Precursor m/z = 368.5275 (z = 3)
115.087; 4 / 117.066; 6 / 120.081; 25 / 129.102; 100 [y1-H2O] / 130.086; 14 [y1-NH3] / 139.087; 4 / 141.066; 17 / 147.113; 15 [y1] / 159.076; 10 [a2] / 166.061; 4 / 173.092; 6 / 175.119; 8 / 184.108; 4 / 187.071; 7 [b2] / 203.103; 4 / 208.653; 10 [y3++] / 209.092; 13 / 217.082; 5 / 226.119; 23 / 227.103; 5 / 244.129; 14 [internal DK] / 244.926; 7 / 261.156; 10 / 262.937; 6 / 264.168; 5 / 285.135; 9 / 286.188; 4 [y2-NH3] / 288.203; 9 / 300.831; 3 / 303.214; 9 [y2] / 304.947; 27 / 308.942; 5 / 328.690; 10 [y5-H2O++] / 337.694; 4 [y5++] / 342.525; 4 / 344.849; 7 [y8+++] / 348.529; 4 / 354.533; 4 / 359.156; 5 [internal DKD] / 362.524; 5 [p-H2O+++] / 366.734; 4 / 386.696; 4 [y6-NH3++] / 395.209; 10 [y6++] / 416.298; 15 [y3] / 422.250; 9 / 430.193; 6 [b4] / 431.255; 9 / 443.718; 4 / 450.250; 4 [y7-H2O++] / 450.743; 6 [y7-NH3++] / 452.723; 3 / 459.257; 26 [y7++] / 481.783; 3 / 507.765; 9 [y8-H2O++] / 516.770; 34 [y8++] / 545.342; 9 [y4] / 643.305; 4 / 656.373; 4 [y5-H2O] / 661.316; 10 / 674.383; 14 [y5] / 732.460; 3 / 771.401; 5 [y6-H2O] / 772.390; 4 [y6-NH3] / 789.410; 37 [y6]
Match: ADKDEQ(+0.98)IRK, near certain, 99%
Modified residues: deamidation on Q6; Molecular formula: C45H78N14O18; Theoretical neutral mass: 1102.5619 Da; Intensity explained: 60%; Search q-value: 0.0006; Protein: DNA repair protein RAD50 (RAD50, Q92878); Location: 546-554; Precursor neutral mass: 1102.561 Da; Stretches of unproven order: none

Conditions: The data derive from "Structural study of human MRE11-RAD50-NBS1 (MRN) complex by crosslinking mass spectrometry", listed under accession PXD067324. Species of origin: Homo sapiens. Recorded for this sample: material: purified recombinant MRN complex with ATM and DNA; strain: Expi293F (expression host); treatment: BS3 crosslinking with 80 bp dsDNA, ATP and ATM; extract: in-gel trypsin digest. Cleavage enzyme: trypsin. The measurements were made on Orbitrap Exploris 480. Fragment peaks have been charge-reduced to 1+ wherever their charge could be determined.